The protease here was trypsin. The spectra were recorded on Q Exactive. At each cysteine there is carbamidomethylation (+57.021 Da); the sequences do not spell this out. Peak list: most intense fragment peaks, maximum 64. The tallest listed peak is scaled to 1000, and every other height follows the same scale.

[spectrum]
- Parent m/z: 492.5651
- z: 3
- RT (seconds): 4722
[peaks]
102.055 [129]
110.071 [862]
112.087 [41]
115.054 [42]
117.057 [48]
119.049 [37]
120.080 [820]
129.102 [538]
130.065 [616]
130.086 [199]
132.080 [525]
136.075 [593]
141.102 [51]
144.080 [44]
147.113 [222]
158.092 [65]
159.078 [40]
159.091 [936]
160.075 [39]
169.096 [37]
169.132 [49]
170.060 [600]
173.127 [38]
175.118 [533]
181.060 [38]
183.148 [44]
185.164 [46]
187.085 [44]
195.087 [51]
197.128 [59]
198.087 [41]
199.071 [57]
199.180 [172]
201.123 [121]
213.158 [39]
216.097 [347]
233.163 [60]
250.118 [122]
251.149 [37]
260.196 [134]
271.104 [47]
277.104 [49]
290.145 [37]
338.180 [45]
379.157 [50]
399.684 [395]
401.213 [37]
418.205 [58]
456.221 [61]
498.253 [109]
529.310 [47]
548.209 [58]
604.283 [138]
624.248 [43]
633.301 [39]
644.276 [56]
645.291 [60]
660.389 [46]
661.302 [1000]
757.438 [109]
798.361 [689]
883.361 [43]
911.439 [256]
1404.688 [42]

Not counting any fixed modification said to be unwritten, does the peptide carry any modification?
No.

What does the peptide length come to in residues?
Its length is 11 residues.

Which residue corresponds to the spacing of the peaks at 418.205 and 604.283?
Peak-to-peak difference 186.078; matches tryptophan (W), residue mass 186.079.

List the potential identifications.
WTNYLHGWQDR [secure]

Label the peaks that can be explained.
661.30: y5; 159.09: imm W; 110.07: imm H; 798.36: y6; 136.08: imm Y; 175.12: y1; 399.68: y6++; 216.10: int TN; 911.44: y7; 604.28: y4; 158.09: y1-NH3; 456.22: y7++; 418.21: y3; 548.21: b4-NH3; 644.28: y5-NH3; 195.09: int HG; 379.16: int TNY; 198.09: int TN-H2O; 112.09: imm R-NH3; 290.15: y2; 251.15: int LH

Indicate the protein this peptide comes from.
COL4A3BP (MEDL_54566, A0A8S3UES1), residues 42 to 52; number of other genes with the same peptide: 1.